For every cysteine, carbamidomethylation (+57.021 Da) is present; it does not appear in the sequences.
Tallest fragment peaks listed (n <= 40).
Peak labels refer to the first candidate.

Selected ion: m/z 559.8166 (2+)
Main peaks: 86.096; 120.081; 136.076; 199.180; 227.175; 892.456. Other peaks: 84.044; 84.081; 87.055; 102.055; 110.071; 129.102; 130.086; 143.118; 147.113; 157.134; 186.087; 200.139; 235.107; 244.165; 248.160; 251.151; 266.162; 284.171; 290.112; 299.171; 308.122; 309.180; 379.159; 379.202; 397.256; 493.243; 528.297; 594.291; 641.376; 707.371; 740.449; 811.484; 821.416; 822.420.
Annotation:
  147.113 y1 +K
  248.160 y2 +T
  379.202 y3 +M
  493.243 y4 +N
  594.291 y5 +T
  707.371 y6 +I
  821.416 y7 +N
  892.456 y8 +A
  227.175 b2 +IL
  129.102 y1-H2O
  130.086 y1-NH3
  199.180 a2
  186.087 int. AN
  299.171 int. LAN
  84.081 imm. K-NH3
  86.096 imm. L/I
  87.055 imm. N
  822.420 y7 13C
Peptide: ILANITNMTK
Confidence: 99%
PTMs: none; Calculated mass: 1117.6165 Da; Precursor error: +1.9 ppm; Cleavages seen: 8 of 9; From protein: RNA polymerase sigma factor RpoD (rpoD, P55993); Position in protein: 366-375; Taxon: Helicobacter pylori; Precursor neutral mass: 1117.619 Da
Looks chimeric with: GSYAVLMLHK, 2+, precursor 559.80. Ions: y2 284.171, b3 308.122, b4 379.159, y3 397.256, y4 528.297, y5 641.376, y6 740.449, y7 811.484

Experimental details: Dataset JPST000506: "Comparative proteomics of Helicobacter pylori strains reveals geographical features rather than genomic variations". Conditions of this sample: organism: Helicobacter pylori. Protease: trypsin.